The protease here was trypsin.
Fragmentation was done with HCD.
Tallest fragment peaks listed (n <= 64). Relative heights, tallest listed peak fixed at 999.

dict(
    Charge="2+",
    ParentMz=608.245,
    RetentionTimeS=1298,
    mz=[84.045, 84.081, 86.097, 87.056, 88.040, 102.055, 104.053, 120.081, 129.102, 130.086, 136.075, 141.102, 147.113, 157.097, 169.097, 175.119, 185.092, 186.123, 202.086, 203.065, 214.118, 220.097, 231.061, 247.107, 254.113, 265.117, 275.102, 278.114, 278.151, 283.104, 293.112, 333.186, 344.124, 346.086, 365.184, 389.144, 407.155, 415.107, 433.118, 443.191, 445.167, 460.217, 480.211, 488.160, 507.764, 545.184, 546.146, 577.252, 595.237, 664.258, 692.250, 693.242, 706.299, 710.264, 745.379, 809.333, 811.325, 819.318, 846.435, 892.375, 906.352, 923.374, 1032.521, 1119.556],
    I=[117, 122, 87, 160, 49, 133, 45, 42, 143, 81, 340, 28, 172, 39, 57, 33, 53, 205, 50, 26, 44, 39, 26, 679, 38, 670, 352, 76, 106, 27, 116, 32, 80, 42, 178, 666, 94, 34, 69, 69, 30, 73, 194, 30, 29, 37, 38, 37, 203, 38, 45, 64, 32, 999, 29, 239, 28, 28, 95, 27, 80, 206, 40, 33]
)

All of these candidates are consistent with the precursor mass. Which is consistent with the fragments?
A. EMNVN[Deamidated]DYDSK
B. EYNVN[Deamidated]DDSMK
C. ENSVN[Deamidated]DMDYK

Choose B, EYNVN[Deamidated]DDSMK. The counts of b and y ions that match are 1 for A, 10 for B and 2 for C.

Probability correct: 0.99
Explained peaks:
E-H2O immonium	84.045
K-NH3 immonium	84.081
N immonium	87.056
D immonium	88.040
a1	102.055
M immonium	104.053
y1-H2O	129.102
y1-NH3	130.086
Y immonium	136.075
y1	147.113
internal NV-CO	186.123
internal DS	203.065
internal NV	214.118
internal N[Deamidated]D	231.061
a2	265.117
b2-H2O	275.102
internal YN	278.114
y2	278.151
b2	293.112
internal N[Deamidated]DD	346.086
y3	365.184
b3-H2O	389.144
b3	407.155
internal N[Deamidated]DDS	433.118
y4	480.211
y5	595.237
y6-H2O	692.250
y6-NH3	693.242
y6	710.264
y7	809.333
y8-NH3	906.352
y8	923.374